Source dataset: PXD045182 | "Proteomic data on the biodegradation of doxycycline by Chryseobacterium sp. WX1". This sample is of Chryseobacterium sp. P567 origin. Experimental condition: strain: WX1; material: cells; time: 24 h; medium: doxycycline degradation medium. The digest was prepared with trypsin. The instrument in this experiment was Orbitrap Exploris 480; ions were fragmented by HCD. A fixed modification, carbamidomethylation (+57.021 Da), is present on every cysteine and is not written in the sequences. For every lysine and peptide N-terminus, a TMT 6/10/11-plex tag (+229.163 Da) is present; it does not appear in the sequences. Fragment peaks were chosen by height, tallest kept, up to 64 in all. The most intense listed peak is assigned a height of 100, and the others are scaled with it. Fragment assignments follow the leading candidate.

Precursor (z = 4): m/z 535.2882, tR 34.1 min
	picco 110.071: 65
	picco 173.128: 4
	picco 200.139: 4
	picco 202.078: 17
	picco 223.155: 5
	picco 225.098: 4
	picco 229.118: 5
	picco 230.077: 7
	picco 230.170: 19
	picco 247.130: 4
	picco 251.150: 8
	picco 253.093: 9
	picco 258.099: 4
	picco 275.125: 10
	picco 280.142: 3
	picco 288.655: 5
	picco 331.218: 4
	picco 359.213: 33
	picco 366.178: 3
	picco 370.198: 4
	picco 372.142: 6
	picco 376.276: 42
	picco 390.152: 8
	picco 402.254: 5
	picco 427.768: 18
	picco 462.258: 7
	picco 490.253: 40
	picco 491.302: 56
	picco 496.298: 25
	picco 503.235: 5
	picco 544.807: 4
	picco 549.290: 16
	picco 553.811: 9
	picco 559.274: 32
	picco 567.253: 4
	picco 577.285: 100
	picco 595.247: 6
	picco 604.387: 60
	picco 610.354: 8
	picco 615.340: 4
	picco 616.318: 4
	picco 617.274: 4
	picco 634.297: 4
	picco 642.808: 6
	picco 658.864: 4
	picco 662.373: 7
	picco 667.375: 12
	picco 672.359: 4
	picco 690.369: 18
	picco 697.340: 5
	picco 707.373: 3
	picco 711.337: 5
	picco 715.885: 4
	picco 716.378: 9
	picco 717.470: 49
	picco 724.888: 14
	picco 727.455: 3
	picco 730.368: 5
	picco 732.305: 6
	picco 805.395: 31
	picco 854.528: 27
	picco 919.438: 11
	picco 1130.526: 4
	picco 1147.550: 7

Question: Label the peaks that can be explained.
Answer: imm H (110.071), internal HL-CO (223.155), internal DH-CO (225.098), internal LD (229.118), internal DN (230.077), whole tag (230.170), internal HH-CO (247.130), internal HL (251.150), internal DH (253.093), internal HH (275.125), a1 (331.218), b1 (359.213), internal LDH (366.178), y1 (376.276), internal DHH (390.152), y5(2+) (427.768), a2 (462.258), b2 (490.253), y2 (491.302), y6(2+) (496.298), internal LDHH (503.235), y7-H2O(2+) (544.807), a3 (549.290), y7(2+) (553.811), b3-H2O (559.274), b3 (577.285), y3 (604.387), y8(2+) (610.354), b9-NH3(2+) (634.297), b9(2+) (642.808), y9-NH3(2+) (658.864), a4 (662.373), y9(2+) (667.375), b4-H2O (672.359), b4 (690.369), b10(2+) (711.337), y10-H2O(2+) (715.885), y10-NH3(2+) (716.378), y4 (717.470), y10(2+) (724.888), b5 (805.395), y5 (854.528), b6 (919.438), b8-NH3 (1130.526), b8 (1147.550)

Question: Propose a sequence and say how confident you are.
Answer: EMSLDNLDHHLLDK, 99%

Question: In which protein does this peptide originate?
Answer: DUF1015 domain-containing protein (EG352_01605, A0AAD1DUU0, Chryseobacterium indologenes), residues 313 to 326; it is shared, with other genes numbering 4.

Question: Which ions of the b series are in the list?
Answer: b1, b2, b3, b4, b5, b6, b8, b9 and b10.